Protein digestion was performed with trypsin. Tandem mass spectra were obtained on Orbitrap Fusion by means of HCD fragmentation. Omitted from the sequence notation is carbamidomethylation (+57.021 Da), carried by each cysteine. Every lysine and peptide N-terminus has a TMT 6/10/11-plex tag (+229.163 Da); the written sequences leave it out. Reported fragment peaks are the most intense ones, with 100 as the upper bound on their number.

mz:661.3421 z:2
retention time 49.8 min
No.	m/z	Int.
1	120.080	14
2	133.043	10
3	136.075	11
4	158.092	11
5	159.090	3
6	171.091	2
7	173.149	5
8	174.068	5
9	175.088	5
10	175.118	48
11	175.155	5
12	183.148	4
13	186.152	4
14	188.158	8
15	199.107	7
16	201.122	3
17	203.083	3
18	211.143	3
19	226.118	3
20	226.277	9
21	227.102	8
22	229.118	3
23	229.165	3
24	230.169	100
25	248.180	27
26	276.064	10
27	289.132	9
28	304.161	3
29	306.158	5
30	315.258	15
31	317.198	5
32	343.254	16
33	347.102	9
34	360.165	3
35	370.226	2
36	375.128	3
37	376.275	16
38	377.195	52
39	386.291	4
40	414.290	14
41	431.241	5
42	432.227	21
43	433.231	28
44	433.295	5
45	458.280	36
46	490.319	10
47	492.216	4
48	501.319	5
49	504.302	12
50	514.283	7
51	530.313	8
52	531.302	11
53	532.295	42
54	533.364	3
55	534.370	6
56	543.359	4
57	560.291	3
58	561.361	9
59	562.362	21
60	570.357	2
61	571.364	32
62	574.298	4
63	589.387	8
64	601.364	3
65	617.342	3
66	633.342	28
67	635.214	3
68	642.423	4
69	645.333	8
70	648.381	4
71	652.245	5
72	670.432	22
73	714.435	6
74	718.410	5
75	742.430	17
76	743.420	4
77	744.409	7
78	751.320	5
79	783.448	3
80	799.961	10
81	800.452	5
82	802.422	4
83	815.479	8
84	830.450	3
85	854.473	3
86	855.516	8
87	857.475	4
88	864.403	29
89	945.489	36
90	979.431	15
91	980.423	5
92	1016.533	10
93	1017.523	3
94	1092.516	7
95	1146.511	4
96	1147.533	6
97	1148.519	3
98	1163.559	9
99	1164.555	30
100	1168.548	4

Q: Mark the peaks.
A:
133.043,imm C(cam)
158.092,y1-NH3
175.118,y1
230.169,cleaved tag
289.132,y2-NH3
306.158,y2
315.258,a1
343.254,b1
347.102,int(CDA)
360.165,y3-NH3
377.195,y3
458.280,b2
571.364,b3
670.432,b4
751.320,y6
864.403,y7
945.489,b6
979.431,y8
1016.533,b7

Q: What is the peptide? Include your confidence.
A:
1. IDLVCDAMR: high

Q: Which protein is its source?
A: Elongator complex protein 1 (ELP1, O95163), residues 816 to 824.

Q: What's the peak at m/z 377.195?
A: Assignment for m/z 377.195: y3, i.e. the last 3 residues (AMR), charge 1+.